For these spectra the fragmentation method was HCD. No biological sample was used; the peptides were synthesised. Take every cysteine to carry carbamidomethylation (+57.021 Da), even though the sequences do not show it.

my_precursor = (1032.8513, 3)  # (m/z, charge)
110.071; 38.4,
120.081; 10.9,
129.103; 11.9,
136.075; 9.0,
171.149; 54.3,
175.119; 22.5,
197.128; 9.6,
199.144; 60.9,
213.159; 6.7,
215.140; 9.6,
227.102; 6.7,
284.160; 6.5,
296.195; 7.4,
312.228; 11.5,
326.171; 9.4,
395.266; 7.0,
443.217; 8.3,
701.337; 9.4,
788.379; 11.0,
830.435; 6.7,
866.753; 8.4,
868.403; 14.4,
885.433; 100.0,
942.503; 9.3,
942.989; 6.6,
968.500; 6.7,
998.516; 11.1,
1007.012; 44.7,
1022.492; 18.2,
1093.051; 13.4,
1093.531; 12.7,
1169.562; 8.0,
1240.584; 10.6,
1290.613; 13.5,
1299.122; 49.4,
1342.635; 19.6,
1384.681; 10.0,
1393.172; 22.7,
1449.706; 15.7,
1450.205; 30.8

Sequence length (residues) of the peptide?
27 residues.

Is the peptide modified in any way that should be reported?
Negative.

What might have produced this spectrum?
#1 VVLTSPWEGDERGFLGIAFHPSFQHNR | very high, 99%

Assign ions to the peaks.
{"175.119": "y1", "788.379": "y6", "885.433": "y7", "443.217": "y7^2", "1022.492": "y8", "1169.562": "y9", "1240.584": "y10", "942.503": "y16^2", "1007.012": "y17^2", "1093.051": "y19^2", "1299.122": "y22^2", "1342.635": "y23^2", "1393.172": "y24^2", "1449.706": "y25^2", "199.144": "b2", "312.228": "b3", "868.403": "y7-NH3", "1290.613": "y22-NH3^2", "395.266": "b4-H2O", "171.149": "a2", "197.128": "int. LT-H2O", "213.159": "int. VL", "215.140": "int. LT", "110.071": "immonium H", "120.081": "immonium F", "1450.205": "y25^2 iso1"}

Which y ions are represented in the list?
y1, y6, y7, y8, y9, y10, y16, y17, y19, y22, y23, y24 and y25.

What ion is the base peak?
The m/z 885.433 peak is y7, meaning the last 7 residues (PSFQHNR), charge 1+.